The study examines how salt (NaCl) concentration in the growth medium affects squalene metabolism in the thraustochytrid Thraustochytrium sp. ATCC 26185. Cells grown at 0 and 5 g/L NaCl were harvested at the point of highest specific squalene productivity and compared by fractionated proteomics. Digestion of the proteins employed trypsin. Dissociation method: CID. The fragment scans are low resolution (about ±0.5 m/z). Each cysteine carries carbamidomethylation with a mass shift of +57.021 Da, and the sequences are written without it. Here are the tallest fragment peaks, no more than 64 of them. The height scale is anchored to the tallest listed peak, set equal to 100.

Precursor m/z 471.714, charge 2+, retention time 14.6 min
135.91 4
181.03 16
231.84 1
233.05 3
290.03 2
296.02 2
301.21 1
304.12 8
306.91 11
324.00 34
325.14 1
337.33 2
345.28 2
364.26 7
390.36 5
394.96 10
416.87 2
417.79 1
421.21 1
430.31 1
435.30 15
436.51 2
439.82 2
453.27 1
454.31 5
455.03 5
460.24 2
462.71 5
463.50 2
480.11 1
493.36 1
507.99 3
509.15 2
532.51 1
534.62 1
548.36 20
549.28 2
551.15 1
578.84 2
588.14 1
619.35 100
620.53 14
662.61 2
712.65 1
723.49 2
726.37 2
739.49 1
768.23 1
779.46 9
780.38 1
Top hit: YCALACGK - 0.99
Calculated mass: 941.4099 Da; Share of listed intensity explained: 68%; Bond coverage: 5 of 7; Precursor neutral mass: 941.413 Da; Residues the ladder does not order: C6-K8
Assigned peaks:
324.00 → b2
364.26 → y3
390.36 → y7++
394.96 → b3
435.30 → y4
462.71 → precursor-H2O++
548.36 → y5
549.28 → y5 M+1
619.35 → y6
620.53 → y6 M+1
779.46 → y7
780.38 → y7 M+1